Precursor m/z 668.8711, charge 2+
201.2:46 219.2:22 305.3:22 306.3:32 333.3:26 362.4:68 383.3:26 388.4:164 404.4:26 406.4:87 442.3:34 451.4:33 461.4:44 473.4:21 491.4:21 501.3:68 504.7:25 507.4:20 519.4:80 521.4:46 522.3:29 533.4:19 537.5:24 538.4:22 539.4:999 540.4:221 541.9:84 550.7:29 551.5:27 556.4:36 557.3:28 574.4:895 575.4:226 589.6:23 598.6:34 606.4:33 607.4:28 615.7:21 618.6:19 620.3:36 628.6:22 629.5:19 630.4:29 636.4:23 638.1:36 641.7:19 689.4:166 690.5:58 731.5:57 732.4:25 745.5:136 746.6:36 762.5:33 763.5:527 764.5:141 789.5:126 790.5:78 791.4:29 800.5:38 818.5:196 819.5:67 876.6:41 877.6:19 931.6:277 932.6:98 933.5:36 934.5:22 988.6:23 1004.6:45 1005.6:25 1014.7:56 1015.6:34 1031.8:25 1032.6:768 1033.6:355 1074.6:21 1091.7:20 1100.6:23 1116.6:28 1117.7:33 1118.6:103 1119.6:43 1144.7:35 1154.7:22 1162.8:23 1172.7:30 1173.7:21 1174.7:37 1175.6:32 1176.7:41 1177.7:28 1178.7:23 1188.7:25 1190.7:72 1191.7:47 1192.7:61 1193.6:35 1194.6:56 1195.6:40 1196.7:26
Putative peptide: [+304.2054]-TLEDLQSAR
Estimated confidence: 99%
Could also be: none found
Modifications: an iTRAQ 8-plex tag on the N-terminus
Monoisotopic mass: 1335.7301 Da
Precursor error: -1.8 ppm
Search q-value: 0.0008
Neutral mass: 1335.728 Da
Residues the ladder does not order: none
Matched peaks:
y5	574.4
b4	763.5
y8	931.6
y5 iso1	575.4
y7	818.5
y6	689.4
b4 iso1	764.5
b4-H2O	745.5
y8 iso1	932.6
b1	406.4
b2	519.4
b2-H2O	501.3
y7 iso1	819.5
y6 iso1	690.5
b6	1004.6
b5	876.6
y7-H2O	800.5
b4-H2O iso1	746.6
y5-H2O	556.4
b8-H2O	1144.7
b3-H2O	630.4
y3	333.3
b6 iso1	1005.6
b8	1162.8
a2	491.4
b7-NH3	1074.6
b7	1091.7
b5 iso1	877.6

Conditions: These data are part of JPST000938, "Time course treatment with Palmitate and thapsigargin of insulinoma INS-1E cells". The origin of the sample is Rattus rattus. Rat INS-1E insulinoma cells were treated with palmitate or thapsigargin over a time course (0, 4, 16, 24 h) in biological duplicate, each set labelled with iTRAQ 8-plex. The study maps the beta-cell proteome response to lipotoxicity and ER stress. Conditions of this sample: material: INS-1E insulinoma cells; strain: INS-1E. Protein cleavage by trypsin. Instrument used: LTQ Orbitrap Velos. Fragmentation used: CID. Low-resolution MS/MS; allow 0.5 m/z on fragment masses.